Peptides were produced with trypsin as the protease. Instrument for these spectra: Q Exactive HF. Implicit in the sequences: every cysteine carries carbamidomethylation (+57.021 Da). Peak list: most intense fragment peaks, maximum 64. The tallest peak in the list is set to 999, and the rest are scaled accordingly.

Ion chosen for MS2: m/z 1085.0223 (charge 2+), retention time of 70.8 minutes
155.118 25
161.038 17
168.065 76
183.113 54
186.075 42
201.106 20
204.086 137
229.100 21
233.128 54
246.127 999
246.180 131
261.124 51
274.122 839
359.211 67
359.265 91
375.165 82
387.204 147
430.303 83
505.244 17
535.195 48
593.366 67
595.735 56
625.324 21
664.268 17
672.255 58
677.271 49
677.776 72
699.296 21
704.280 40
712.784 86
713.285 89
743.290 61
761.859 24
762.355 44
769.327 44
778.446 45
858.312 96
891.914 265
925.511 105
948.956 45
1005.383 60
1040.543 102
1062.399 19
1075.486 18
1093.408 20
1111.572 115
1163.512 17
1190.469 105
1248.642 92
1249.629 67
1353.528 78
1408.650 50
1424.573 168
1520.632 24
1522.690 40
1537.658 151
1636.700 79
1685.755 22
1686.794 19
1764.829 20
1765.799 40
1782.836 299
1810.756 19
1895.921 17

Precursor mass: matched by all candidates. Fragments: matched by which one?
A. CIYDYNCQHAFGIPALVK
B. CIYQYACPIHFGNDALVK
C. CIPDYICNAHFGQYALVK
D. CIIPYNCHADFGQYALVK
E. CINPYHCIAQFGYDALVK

Best fit: D
Series b and y, matched ions: 6 for A, 6 for B, 10 for C, 19 for D and 8 for E.

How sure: 99%
Fragment assignments: a2 at 246.127, b2 at 274.122, y15 at 1782.836, y15^2 at 891.914, b3 at 387.204, y2 at 246.180, y10 at 1111.572, y8 at 925.511, y9 at 1040.543, y11 at 1248.642, y3 at 359.265, y4 at 430.303, internal PYN at 375.165, y5 at 593.366, a3 at 359.211, internal PYNCHA at 743.290, internal PYNCH at 672.255, internal PY-28 at 233.128, internal PY at 261.124, y12 at 1408.650, internal PYNC at 535.195, y7 at 778.446, y13 at 1522.690, y15-17 at 1765.799, y13^2 at 761.859, y14 at 1685.755, y15-18 at 1764.829, b15 at 1810.756, y16 at 1895.921